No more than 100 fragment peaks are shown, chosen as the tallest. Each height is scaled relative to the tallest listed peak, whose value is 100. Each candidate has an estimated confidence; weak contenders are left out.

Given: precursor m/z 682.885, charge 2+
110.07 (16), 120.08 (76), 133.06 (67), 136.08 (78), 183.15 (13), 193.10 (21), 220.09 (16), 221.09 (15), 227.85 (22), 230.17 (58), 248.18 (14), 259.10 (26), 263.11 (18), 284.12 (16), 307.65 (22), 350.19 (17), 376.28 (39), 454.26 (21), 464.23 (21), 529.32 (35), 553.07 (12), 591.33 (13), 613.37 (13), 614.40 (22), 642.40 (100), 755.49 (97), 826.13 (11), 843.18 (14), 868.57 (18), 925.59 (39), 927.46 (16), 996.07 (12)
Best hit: [TMT6plex]-LEGLLLGYGSN, very high, 99%
Formula: C59[13C]4H102N13[15N]O19
Monoisotopic mass: 1363.7550 Da
Share of listed intensity explained: 60%
Cleavages seen: 7 of 10
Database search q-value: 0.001
Specificity: one end was not made by the enzyme
Peak identities:
- b4, 642.40
- b5, 755.49
- immonium Y, 136.08
- y1, 133.06
- tag ion, 230.17
- b7, 925.59
- b3, 529.32
- y3-H2O, 259.10
- a4, 614.40
- int GY-CO, 193.10
- b6, 868.57
- y2, 220.09
- int GY, 221.09

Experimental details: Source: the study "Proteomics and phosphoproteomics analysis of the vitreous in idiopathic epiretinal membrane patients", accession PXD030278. Organism: Homo sapiens. Digestion of the proteins employed trypsin. Measured on Orbitrap Exploris 480 (HCD).